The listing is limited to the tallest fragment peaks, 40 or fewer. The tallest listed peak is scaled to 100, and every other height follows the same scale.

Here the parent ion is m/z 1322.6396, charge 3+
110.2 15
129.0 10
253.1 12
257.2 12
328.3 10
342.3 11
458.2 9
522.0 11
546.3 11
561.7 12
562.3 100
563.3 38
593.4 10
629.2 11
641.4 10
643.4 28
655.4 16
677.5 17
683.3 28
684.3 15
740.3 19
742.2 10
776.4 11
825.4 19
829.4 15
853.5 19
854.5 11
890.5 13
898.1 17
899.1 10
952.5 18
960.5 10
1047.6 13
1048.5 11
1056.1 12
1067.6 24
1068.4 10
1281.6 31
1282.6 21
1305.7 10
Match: AAQGAFHGIVDYTESPLVSIDFNHDPHSAIVDGTQTR
Chance of being right: 0.90
PTMs: none; Molecular formula: C174H261N49O58; Calculated monoisotopic mass: 3964.8980 Da; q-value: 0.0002; Observed mass: 3964.897 Da
Marked peaks: H immonium (110.2) | b3-18 or y4^2 (253.1) | b4 (328.3) | b7^2 (342.3) | b6 (546.3) | y5 (562.3) | y5 isotope (563.3) | y12^2 (641.4) | a7 (655.4) | b7 (683.3) | b7 isotope (684.3) | b8 (740.3) | y7 (776.4) | b9 (853.5) | b9 isotope (854.5) | y16^2 (898.1) | b10 (952.5) | y9 (960.5) | y10 (1047.6) | b11 (1067.6) | b11 isotope (1068.4) | y12 (1281.6) | y12 isotope (1282.6)

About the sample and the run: Recorded for this sample: organism: Salmonella enterica serovar Typhimurium; material: cells; medium: M9CA medium with glucose. Protein digestion was performed with trypsin. Instrument | Orbitrap Fusion Lumos. Fragments were measured at unit resolution, so match them within 0.5 m/z.